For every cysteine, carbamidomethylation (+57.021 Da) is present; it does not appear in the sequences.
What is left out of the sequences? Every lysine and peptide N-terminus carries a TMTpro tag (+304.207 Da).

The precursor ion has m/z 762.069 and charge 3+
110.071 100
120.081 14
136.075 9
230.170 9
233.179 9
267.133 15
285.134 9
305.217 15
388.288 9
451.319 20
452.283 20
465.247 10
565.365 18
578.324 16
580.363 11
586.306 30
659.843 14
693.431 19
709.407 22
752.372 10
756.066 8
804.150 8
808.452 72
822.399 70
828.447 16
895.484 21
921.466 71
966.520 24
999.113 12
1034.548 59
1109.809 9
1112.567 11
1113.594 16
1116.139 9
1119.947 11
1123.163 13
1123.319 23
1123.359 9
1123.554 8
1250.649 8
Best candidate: CIEDVIHFAWEEK
Confidence in the match: almost certain, 99%
Modifications: only the fixed ones | Elemental formula: C92[13C]14H160N20[15N]4O29S | Share of listed intensity explained: 63% | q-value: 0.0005 | Source protein: Alanine aminotransferase 2 (GPT2, Q8TD30) | Residues: 281-293
Fragment matches: {"H immonium": 110.071, "F immonium": 120.081, "internal HF": 285.134, "cleaved tag": 305.217, "y1": 451.319, "b1": 465.247, "b2": 578.324, "y2": 580.363, "b7++": 586.306, "b8++": 659.843, "y3": 709.407, "precursor-H2O+++": 756.066, "b4": 822.399, "y4": 895.484, "b5": 921.466, "y5": 966.520, "b6": 1034.548, "y6": 1113.594, "y7": 1250.649}

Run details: The sample is from Homo sapiens. Recorded for this sample: run type: fraction series; material: spinal cord tissue; extract: high-pH reversed-phase peptide fraction; fraction: 87. Enzyme: trypsin. Fragmentation by HCD; spectra measured on Orbitrap Astral.